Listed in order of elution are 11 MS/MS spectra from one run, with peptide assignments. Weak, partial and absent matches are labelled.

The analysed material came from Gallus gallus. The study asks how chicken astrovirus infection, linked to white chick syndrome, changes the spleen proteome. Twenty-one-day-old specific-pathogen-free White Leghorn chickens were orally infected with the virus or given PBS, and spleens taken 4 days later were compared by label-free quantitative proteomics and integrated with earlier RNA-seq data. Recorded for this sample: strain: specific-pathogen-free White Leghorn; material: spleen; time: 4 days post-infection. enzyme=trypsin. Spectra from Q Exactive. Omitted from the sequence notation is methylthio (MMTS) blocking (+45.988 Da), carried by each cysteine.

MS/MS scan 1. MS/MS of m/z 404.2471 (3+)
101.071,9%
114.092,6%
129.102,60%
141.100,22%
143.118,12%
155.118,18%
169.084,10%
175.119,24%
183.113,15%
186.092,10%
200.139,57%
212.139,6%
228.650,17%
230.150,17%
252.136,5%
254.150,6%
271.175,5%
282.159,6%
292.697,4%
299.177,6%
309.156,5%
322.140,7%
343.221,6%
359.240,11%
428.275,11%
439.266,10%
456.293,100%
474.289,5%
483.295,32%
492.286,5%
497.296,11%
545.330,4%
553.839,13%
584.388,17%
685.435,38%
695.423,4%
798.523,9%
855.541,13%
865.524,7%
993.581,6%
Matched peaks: 175.119 is y1+, 359.240 is y3+, 456.293 is y4+, 228.650 is y4++, 271.175 is y2-NH3+, 439.266 is y4-NH3+
Possible peptides:
- LVSERGLPALR (confidence 0.75)

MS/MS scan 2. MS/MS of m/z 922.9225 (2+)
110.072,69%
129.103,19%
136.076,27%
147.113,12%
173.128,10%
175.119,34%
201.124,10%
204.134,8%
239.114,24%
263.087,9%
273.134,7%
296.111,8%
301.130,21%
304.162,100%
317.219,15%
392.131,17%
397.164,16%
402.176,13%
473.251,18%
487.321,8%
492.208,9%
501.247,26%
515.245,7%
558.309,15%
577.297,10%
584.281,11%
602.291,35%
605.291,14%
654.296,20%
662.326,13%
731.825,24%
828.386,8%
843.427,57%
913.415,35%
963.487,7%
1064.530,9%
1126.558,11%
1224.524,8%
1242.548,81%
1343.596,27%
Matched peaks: none made
Possible peptides: no confident match

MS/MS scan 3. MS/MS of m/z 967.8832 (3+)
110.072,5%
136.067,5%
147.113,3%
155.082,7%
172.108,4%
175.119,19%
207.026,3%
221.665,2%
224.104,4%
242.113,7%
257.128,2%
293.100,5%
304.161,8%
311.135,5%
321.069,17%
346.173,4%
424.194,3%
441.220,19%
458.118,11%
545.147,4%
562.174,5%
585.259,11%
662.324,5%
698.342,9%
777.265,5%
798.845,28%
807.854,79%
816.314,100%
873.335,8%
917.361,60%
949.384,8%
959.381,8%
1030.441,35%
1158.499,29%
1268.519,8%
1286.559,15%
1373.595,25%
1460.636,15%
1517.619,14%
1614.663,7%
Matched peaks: none made
Possible peptides: unidentified
Several fragments fit a peptide of similar m/z: CGNPGSSQQLTPCEHER (2+), giving 175.119 is y1+, 207.026 is b2+, 304.161 is y2+, 321.069 is b3+, 441.220 is y3+, 562.174 is b6+, 777.265 is b8+, 816.314 is y6+, 917.361 is y7+, 1030.441 is y8+, 1158.499 is y9+, 1286.559 is y10+, 1373.595 is y11+

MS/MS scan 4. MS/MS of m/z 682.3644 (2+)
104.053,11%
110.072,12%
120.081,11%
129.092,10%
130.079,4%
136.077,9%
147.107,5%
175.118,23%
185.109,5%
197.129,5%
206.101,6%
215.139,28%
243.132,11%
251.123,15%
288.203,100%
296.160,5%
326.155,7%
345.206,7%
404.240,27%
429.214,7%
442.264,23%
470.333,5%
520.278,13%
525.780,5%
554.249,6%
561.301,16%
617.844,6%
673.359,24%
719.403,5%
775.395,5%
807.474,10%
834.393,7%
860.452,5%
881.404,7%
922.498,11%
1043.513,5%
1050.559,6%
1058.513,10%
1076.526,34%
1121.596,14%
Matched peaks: none made
Possible peptides: unidentified

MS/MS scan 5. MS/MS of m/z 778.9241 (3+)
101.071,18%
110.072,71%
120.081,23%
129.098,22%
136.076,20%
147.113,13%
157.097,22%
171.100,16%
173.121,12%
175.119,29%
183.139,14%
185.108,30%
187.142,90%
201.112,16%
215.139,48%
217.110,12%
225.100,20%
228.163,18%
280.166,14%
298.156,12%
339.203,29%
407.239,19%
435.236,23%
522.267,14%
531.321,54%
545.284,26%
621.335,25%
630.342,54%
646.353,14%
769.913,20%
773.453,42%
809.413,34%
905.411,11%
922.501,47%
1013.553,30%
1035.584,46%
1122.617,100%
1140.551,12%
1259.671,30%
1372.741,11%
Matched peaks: none made
Possible peptides: no confident match
Several fragments fit a peptide of similar m/z: SPLHSILYDGVSLR (2+), giving 175.119 is y1+, 435.236 is b4+, 522.267 is b5+, 531.321 is y5+, 646.353 is y6+, 809.413 is y7+, 922.501 is y8+, 1035.584 is y9+, 1122.617 is y10+, 1259.671 is y11+

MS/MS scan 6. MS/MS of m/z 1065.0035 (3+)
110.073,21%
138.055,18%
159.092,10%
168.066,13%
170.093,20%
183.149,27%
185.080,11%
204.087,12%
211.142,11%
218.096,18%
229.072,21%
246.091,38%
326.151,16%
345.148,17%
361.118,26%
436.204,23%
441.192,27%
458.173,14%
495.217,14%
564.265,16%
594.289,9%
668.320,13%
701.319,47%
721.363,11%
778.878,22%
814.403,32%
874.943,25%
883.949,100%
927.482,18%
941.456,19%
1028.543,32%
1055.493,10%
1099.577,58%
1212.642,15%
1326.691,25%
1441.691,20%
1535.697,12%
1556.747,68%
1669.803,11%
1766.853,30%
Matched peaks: none made
Possible peptides: not identified

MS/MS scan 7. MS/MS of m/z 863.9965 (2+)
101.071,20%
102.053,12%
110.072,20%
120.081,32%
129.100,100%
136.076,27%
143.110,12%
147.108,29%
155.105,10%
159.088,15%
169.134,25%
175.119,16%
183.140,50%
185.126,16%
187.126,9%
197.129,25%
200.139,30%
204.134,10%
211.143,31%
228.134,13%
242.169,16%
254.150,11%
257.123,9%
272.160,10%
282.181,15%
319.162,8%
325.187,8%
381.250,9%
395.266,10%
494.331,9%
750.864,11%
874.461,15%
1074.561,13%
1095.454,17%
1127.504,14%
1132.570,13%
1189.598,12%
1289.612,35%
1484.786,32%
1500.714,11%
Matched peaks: none made
Possible peptides: unidentified

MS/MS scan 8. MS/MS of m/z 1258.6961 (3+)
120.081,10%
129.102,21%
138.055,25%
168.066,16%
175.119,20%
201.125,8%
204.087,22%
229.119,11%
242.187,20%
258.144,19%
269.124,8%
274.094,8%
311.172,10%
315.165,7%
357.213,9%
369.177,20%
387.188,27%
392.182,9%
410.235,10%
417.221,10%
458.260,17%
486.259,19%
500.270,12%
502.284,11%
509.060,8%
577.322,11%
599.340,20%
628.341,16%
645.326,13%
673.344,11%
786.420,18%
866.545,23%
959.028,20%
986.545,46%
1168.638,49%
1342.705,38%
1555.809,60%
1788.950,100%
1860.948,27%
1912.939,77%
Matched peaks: none made
Possible peptides: no confident match

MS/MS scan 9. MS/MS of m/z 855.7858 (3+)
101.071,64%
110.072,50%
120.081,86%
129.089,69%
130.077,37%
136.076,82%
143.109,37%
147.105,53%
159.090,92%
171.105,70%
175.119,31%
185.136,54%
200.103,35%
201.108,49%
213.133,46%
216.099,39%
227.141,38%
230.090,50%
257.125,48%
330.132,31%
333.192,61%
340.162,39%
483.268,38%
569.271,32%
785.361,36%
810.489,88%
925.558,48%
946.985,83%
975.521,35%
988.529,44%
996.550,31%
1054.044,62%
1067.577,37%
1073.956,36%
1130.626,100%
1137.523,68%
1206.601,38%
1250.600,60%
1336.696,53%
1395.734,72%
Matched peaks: 483.268 is y4+, 1067.577 is y9+, 1395.734 is y12+, 101.071 is immonium Q, 110.072 is immonium H
Possible peptides:
- VAEELASATAQVSQLQLELTAHQK (confidence 0.55)

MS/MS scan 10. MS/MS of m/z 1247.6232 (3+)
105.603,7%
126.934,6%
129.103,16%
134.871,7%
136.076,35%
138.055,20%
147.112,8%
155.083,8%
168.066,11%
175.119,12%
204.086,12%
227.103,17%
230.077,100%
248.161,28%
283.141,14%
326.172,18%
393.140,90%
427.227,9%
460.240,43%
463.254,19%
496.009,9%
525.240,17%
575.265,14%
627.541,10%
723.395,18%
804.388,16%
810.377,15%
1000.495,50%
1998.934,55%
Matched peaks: none made
Possible peptides: no peptide assigned

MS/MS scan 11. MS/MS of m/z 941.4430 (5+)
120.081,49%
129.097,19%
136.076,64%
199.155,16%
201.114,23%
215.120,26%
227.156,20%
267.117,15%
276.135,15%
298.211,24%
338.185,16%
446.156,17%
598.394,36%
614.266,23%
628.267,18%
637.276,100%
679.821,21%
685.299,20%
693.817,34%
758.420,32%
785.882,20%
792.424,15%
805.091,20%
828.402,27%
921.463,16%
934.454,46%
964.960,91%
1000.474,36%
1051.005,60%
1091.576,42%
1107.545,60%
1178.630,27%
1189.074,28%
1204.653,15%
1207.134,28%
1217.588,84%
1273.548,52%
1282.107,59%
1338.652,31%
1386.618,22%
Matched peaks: none made
Possible peptides: no confident match